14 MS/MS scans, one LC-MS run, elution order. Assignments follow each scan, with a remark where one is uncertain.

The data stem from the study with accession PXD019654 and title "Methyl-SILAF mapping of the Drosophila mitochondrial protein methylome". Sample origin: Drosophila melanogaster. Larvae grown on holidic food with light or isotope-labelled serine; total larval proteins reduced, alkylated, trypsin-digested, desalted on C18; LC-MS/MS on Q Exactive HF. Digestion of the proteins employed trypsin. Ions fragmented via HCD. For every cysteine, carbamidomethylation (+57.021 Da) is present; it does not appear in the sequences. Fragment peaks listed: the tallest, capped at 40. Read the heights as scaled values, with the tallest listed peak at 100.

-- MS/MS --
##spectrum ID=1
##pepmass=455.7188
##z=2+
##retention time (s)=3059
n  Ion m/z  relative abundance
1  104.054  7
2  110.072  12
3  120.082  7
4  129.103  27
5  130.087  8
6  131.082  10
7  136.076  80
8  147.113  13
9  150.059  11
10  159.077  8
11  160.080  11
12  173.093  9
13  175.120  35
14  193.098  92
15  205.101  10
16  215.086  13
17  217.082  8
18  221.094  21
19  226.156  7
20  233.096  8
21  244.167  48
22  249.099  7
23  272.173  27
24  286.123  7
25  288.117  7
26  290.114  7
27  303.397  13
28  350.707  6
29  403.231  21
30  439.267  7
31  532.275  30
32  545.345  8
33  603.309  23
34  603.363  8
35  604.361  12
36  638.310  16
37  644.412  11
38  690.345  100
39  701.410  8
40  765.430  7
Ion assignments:
690.345,y6
193.098,a2
136.076,immonium Y
175.120,y1
532.275,y4
603.309,y5
403.231,y3
221.094,b2
131.082,int(SA-CO)
159.077,int(SA)
290.114,b3-H2O
First choice: GYSAEVER (prob. 99%)
Elemental formula: C38H59N11O15

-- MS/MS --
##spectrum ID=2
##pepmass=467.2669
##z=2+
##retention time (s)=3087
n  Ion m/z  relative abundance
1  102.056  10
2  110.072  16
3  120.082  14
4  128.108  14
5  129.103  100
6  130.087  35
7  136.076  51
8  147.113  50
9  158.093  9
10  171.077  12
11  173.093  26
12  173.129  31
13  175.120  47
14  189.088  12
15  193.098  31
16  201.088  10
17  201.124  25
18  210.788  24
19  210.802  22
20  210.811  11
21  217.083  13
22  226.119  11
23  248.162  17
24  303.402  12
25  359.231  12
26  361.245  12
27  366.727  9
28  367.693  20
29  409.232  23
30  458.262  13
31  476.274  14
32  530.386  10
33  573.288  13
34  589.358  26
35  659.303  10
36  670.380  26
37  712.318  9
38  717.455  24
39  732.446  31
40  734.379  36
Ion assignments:
129.103,y1-H2O
147.113,y1
130.087,y1-NH3
589.358,y5
717.455,y6
248.162,y2
476.274,y4
573.288,b5
217.083,b2
458.262,b4
361.245,y3
189.088,a2
359.231,y6++
First choice: TDKIDITK (prob. 99%)
Elemental formula: C40H72N10O15
Source protein: Uncharacterized protein, isoform B (Abhd18, Q8IQI5)
Taxon: Drosophila melanogaster

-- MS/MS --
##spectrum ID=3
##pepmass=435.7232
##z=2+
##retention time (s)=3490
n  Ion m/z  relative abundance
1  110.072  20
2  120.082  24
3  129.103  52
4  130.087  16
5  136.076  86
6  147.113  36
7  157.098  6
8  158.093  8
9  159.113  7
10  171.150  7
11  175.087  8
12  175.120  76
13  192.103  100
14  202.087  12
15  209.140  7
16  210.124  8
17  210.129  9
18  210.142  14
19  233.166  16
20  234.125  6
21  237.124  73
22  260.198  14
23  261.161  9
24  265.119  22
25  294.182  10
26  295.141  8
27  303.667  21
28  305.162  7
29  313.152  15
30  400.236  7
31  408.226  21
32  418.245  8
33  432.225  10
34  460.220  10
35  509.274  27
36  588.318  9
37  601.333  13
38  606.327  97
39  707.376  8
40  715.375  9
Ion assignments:
606.327,y5
136.076,immonium Y
237.124,a2
129.103,y1-H2O
147.113,y1
509.274,y4
120.082,immonium F
265.119,b2
408.226,y3
303.667,y5++
130.087,y1-NH3
313.152,int(PTN)
294.182,y2
460.220,int(PTNF)
588.318,y5-H2O
295.141,int(PTN-H2O)
707.376,y6
First choice: YTPTNFK (prob. 99%)
Elemental formula: C41H59N9O12
Source protein: NAD kinase 2, mitochondrial (Nadk2, A0A0B4KEG0)
Taxon: Drosophila melanogaster

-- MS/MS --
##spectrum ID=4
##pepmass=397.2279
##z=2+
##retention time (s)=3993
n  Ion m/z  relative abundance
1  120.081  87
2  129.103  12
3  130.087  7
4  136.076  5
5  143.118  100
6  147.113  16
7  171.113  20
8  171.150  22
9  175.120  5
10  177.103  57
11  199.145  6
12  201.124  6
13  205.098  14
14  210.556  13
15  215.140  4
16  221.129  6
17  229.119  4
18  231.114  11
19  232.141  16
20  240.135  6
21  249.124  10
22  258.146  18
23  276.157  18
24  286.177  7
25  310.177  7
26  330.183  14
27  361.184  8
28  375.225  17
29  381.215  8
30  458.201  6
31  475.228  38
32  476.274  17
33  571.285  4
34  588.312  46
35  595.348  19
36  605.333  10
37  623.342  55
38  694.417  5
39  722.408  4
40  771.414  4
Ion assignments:
143.118,a2
120.081,immonium F
623.342,y5
171.113,b2
258.146,y2-H2O
276.157,y2
375.225,y3
476.274,y4
147.113,y1
129.103,y1-H2O
231.114,int(FT-H2O)
605.333,y5-H2O
249.124,int(FT)
130.087,y1-NH3
221.129,int(FT-CO)
201.124,int(TV)
722.408,y6
229.119,int(VE)
First choice: AVFTVEK (prob. 99%)
Elemental formula: C37H60N8O11

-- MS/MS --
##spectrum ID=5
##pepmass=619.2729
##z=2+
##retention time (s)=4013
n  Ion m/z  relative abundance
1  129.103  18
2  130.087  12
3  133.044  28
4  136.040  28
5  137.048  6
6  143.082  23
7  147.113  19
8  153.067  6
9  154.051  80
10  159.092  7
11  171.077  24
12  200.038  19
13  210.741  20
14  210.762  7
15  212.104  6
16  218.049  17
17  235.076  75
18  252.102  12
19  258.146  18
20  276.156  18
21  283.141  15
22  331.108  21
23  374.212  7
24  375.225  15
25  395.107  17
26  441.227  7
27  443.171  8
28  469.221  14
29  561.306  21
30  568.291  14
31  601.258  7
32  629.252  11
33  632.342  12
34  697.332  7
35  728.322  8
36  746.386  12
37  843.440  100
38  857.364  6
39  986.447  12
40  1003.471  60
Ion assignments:
843.440,y7
235.076,b2
1003.471,y8
133.044,immonium C(cam)
171.077,b2-CH4SO
561.306,y4
331.108,b3-CH4SO
147.113,y1
276.156,y2
258.146,y2-H2O
129.103,y1-H2O
395.107,b3
375.225,y3
283.141,int(PNA)
469.221,int(PNAW)
568.291,int(PNAWV)
130.087,y1-NH3
632.342,y5
986.447,y8-NH3
746.386,y6
443.171,int(CPNA)
697.332,int(PNAWVE)
159.092,immonium W
212.104,int(PN)
First choice: SM[+15.9949]CPNAWVEK (prob. 99%)
Elemental formula: C52H80N14O17S2

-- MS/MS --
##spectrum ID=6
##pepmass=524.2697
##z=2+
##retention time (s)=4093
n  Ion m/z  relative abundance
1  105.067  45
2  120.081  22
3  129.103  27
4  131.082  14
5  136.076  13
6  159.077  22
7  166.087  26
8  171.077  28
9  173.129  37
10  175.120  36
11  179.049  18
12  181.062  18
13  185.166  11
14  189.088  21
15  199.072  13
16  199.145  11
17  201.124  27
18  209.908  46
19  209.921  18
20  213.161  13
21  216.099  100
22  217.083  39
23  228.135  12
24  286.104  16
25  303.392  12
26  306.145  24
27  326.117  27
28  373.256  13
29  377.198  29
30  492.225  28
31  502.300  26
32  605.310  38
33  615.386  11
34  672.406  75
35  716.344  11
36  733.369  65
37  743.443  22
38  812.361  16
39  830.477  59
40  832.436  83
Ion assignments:
216.099,b2
832.436,y7
733.369,y6
605.310,y5
175.120,y1
377.198,y3
492.225,y4
199.072,b2-NH3
716.344,y6-NH3
First choice: SQVQIDAMR (prob. 99%)
Elemental formula: C42H74N14O15S

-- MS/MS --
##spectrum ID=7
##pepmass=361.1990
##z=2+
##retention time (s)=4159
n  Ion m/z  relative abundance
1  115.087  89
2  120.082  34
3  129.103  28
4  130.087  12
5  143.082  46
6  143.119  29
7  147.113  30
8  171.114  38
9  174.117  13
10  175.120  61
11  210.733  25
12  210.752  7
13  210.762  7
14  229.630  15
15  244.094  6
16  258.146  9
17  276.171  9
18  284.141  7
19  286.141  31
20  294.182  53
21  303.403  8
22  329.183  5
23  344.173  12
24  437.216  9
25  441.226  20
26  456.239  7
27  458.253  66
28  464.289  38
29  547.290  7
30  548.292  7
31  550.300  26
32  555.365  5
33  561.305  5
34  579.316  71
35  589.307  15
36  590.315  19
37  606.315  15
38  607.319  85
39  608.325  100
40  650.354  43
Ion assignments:
115.087,a2
579.316,y5
294.182,y2
143.082,b2
650.354,y6
464.289,y4
120.082,immonium F
286.141,int(DGL)
147.113,y1
129.103,y1-H2O
130.087,y1-NH3
276.171,y2-H2O
244.094,int(ADG)
561.305,y5-H2O
First choice: AADGLFK (prob. 99%)
Elemental formula: C33H52N8O10
Source protein: SAM50-like protein CG7639 (CG7639, Q9V784)
Taxon: Drosophila melanogaster

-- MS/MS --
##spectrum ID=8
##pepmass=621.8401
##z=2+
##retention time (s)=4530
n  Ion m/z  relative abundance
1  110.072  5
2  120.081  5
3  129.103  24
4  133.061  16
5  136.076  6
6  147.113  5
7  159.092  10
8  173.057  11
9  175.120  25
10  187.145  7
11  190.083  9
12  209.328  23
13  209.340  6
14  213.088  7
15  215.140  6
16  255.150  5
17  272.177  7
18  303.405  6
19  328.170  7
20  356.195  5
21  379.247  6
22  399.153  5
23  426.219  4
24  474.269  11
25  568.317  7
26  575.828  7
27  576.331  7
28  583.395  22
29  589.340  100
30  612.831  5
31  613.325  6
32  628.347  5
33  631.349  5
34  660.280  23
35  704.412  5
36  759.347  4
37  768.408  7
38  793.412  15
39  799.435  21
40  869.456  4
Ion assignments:
175.120,y1
660.280,b5
583.395,y5
613.325,precursor-NH3++
612.831,precursor-H2O++
759.347,b6
First choice: CREVDVPLVR (prob. 90%)
Elemental formula: C52H91N17O16S
Source protein: V-type proton ATPase subunit E (Vha26, P54611)
Taxon: Drosophila melanogaster

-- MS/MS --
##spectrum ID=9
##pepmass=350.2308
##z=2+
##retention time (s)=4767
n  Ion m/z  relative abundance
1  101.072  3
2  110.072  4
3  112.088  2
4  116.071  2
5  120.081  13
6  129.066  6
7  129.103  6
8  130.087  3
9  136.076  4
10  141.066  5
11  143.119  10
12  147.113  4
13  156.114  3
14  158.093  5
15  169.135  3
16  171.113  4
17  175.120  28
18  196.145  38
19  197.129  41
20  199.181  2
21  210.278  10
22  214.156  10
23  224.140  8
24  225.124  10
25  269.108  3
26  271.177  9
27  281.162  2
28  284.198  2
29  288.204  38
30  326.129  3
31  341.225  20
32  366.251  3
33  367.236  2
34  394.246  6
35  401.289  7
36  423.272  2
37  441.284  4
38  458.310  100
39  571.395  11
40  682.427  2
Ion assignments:
458.310,y4
288.204,y2
175.120,y1
341.225,precursor-H2O++
143.119,a2
214.156,a3
271.177,y2-NH3
224.140,b3-H2O
394.246,b5-H2O
158.093,y1-NH3
441.284,y4-NH3
171.113,b2
284.198,int(IGI)
112.088,immonium R-NH3
First choice: GIAIGIR (prob. 60%); alternatively GIAGIIR (prob. 15%)

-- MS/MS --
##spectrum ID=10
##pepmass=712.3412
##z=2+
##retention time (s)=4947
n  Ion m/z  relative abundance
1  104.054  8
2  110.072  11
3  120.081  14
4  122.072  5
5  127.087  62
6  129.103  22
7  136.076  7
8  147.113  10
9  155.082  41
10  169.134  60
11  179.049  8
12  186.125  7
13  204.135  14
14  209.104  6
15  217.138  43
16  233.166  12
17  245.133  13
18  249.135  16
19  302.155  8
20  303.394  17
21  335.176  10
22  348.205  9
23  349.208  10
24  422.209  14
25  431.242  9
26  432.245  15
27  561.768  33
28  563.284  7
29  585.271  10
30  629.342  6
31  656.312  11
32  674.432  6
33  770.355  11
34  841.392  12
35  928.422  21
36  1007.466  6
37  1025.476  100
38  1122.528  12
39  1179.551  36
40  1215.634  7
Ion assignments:
1025.476,y10
127.087,int(GP-CO)
217.138,a2
155.082,int(GP)
1179.551,y12
561.768,y11++
129.103,y1-H2O
928.422,y9
204.135,y2
422.209,y4
245.133,b2
841.392,y8
1122.528,y11
656.312,y6
770.355,y7
585.271,y5
147.113,y1
335.176,y3
104.054,immonium M
302.155,b3
186.125,y2-H2O
136.076,immonium Y
1007.466,y10-H2O
First choice: LMGPPSANAYSMGK (prob. 99%)
Elemental formula: C61H98N16O19S2
Source protein: RH72958p (Dmel\CG2076, Q9VZ34)
Taxon: Drosophila melanogaster

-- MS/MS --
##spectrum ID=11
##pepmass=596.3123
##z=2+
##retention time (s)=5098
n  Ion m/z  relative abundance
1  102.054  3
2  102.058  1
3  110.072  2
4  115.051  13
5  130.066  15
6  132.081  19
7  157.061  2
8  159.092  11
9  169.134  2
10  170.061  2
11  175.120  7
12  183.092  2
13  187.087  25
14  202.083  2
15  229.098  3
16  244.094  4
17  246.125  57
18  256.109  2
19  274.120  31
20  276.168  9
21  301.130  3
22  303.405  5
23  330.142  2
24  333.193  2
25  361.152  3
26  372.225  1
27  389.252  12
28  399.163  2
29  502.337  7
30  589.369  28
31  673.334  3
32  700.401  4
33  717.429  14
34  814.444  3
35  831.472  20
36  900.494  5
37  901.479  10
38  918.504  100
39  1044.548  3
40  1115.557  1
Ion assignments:
918.504,y8
246.125,a2
274.120,b2
589.369,y5
831.472,y7
717.429,y6
389.252,y3
159.092,immonium W
901.479,y8-NH3
276.168,y2
502.337,y4
175.120,y1
900.494,y8-H2O
700.401,y6-NH3
814.444,y7-NH3
361.152,b3
256.109,b2-H2O
330.142,int(SNQ)
202.083,int(SN)
372.225,y3-NH3
First choice: SWSNQSILTR (prob. 99%)
Elemental formula: C51H82N16O17

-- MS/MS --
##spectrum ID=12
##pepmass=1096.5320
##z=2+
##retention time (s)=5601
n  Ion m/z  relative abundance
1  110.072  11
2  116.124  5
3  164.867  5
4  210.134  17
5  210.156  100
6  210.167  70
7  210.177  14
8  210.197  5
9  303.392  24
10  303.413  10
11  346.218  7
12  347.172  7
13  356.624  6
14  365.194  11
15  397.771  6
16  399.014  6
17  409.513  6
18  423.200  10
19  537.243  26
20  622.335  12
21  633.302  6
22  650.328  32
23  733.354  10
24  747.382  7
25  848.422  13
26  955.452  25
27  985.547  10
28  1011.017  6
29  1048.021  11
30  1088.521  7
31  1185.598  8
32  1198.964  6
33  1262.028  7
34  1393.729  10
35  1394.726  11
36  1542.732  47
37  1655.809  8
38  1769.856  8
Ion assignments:
1542.732,y15
650.328,b6
537.243,b5
848.422,y9
622.335,a6
110.072,immonium H
365.194,int(IHN)
423.200,b4
1185.598,y12
1655.809,y16
1769.856,y17
747.382,b7
633.302,b6-NH3
First choice: GDIHNLPEMSHITNAVSGSGR (prob. 90%)
Elemental formula: C90H146N30O32S
Source protein: Mitochondrial-processing peptidase subunit alpha (Mppa, Q7K3W2)
Taxon: Drosophila melanogaster

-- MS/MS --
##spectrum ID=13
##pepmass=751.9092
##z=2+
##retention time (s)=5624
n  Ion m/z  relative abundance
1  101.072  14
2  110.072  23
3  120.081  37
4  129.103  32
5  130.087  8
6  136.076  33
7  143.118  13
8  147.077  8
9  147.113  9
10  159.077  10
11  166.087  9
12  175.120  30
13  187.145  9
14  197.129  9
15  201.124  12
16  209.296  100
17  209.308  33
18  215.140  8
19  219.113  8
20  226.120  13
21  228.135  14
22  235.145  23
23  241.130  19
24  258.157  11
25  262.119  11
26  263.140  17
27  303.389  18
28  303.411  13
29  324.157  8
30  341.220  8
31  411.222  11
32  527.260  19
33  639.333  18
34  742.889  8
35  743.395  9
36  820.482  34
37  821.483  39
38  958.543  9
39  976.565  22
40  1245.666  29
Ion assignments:
120.081,immonium F
175.120,y1
1245.666,y11
976.565,y8
527.260,b5
241.130,b2-NH3
258.157,b2
743.395,precursor-NH3++
First choice: TRPGDVLTFNNIR (prob. 90%)
Elemental formula: C65H107N21O20

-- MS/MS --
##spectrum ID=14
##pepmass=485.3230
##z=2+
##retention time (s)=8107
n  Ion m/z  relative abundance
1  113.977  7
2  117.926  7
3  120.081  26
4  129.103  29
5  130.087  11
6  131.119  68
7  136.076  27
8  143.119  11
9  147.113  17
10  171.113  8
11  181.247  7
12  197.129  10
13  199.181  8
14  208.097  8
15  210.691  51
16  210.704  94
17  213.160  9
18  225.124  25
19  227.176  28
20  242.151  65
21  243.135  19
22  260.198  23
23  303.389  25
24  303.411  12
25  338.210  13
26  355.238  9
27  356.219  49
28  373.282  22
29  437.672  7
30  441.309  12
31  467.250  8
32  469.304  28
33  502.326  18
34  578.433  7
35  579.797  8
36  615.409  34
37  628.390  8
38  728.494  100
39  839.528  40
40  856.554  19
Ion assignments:
728.494,y6
242.151,b2
356.219,int(LLE)
839.528,y7-NH3
615.409,y5
129.103,y1-H2O
469.304,int(LLEL)
227.176,int(LL)
225.124,b2-NH3
260.198,y2
373.282,y3
243.135,int(LE)
856.554,y7
502.326,y4
147.113,y1
338.210,b3-NH3
130.087,y1-NH3
355.238,b3
199.181,int(LL-CO)
First choice: LQLLELLK (prob. 99%)
Elemental formula: C46H84N10O12
Source protein: Hemolectin (Hml, Q9U5D0)
Taxon: Drosophila melanogaster